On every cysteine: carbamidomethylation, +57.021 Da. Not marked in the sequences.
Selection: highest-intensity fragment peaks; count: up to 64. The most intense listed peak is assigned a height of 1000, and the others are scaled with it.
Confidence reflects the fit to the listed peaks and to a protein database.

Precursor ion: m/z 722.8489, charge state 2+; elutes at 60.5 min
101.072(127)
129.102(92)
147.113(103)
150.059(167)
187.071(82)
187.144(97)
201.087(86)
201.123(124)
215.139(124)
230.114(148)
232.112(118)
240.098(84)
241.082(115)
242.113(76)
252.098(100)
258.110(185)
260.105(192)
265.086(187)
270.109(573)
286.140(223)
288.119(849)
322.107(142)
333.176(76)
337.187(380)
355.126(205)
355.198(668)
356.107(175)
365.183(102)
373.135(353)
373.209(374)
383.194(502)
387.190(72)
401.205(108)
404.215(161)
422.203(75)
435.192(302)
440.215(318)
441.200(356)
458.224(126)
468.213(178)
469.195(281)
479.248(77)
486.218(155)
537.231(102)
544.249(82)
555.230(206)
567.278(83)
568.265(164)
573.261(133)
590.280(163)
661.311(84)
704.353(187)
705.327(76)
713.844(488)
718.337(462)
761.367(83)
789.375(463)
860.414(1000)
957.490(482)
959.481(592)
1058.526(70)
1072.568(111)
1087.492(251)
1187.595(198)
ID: QEDIVAAGAGEAGEK
Estimated confidence: 0.99
Calculated monoisotopic mass: 1443.6842 Da; Error: -0.6 ppm; Share of listed intensity explained: 46%; Backbone bonds with an ion: 11 of 14; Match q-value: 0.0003; Neutral mass: 1443.683 Da
Ions assigned:
y1+	147.113
y3+	333.176
y4+	404.215
y6+	590.280
y7+	661.311
y8+	718.337
y9+	789.375
y10+	860.414
y11+	959.481
y12+	1072.568
y13+	1187.595
b2+	258.110
b3+	373.135
b4+	486.218
y1-H2O+	129.102
y4-NH3+	387.190
y6-NH3+	573.261
b2-H2O+	240.098
b2-NH3+	241.082
b3-H2O+	355.126
b3-NH3+	356.107
b4-H2O+	468.213
b4-NH3+	469.195
b5-H2O+	567.278
b5-NH3+	568.265
a1+	101.072
a2+	230.114
a4+	458.224
precursor-H2O++	713.844
int. GE	187.071
int. EA	201.087

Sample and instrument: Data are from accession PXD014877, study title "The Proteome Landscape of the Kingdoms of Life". Experimental condition: organism: Gallus gallus; fraction: high-pH fraction 7. The protease here was trypsin. The mass spectrometer used was Q Exactive, with HCD as the fragmentation method.